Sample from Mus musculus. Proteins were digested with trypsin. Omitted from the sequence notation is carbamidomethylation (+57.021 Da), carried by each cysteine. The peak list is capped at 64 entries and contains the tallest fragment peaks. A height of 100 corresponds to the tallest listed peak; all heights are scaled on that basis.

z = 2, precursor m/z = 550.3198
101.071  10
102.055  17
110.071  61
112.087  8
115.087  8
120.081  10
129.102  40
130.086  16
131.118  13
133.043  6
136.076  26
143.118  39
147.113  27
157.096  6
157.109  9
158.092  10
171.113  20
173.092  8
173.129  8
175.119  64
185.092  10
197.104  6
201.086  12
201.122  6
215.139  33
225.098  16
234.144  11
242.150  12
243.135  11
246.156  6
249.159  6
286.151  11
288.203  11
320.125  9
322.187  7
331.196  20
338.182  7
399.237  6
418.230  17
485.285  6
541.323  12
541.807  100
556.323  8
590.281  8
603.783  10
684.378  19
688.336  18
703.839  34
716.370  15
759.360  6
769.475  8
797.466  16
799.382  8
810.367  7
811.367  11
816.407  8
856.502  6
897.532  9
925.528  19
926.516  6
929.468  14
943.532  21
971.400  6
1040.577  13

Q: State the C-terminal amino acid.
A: Residue: arginine (R).

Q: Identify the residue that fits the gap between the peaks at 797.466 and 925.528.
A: The match is glutamine (Q): gap 128.062, residue mass 128.059.

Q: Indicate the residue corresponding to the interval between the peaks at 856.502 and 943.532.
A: Delta = 87.030; match: serine (S) (residue mass 87.032).

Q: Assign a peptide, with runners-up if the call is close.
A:
1) RSLQAQLQR (prob. 99%)

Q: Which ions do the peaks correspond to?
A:
- Imm-Q, 101.071
- Imm-R-NH3, 112.087
- y1-H2O, 157.109
- y1-NH3, 158.092
- y1, 175.119
- b4-H2O^2, 234.144
- y2-NH3, 286.151
- b7^2, 399.237
- b4, 485.285
- prec-H2O^2, 541.323
- prec-NH3^2, 541.807
- b5, 556.323
- b6, 684.378
- a7, 769.475
- b7, 797.466
- y7, 856.502
- a8, 897.532
- b8, 925.528
- y8-NH3, 926.516
- y8, 943.532

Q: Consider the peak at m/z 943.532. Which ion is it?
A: m/z 943.532 is labelled y8, which refers to the last 8 residues (SLQAQLQR), charge 1+.

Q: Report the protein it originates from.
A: Phosphatidylinositol-3-phosphatase SAC1 (Sacm1l, Q9EP69), residues 406 to 414.

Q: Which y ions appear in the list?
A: y1, y7 and y8.

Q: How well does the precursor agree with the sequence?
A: The computed m/z is 550.3202; the error is therefore -0.7 ppm.